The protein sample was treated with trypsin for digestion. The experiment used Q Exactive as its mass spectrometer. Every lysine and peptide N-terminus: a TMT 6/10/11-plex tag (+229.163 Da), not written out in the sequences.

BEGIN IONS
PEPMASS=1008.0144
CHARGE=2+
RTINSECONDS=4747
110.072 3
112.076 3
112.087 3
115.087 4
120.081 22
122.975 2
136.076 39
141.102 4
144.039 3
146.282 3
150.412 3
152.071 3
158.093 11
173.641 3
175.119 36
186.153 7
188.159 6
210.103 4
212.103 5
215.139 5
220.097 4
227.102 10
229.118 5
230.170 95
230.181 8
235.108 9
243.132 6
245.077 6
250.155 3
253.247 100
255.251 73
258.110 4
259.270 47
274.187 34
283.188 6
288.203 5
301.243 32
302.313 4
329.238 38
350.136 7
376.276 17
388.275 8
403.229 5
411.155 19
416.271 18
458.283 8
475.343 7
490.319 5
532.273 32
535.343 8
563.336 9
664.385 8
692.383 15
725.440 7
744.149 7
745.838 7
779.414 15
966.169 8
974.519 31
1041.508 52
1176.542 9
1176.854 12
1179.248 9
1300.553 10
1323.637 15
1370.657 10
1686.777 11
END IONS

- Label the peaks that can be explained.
  230.170 [cleaved tag]; 1041.508 [b7]; 329.238 [b1]; 175.119 [y1]; 274.187 [y2]; 532.273 [y4]; 301.243 [a1]; 974.519 [y8]; 120.081 [immonium F]; 416.271 [b2]; 779.414 [b5]; 1323.637 [y11]; 692.383 [b4]; 1686.777 [y14]; 158.093 [y1-NH3]; 563.336 [b3]; 535.343 [a3]; 388.275 [a2]; 664.385 [a4]; 350.136 [internal-SFD]; 403.229 [y3]; 112.087 [immonium R-NH3]

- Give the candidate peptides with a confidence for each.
  VSFESFDILTDEEVR (confidence 99%)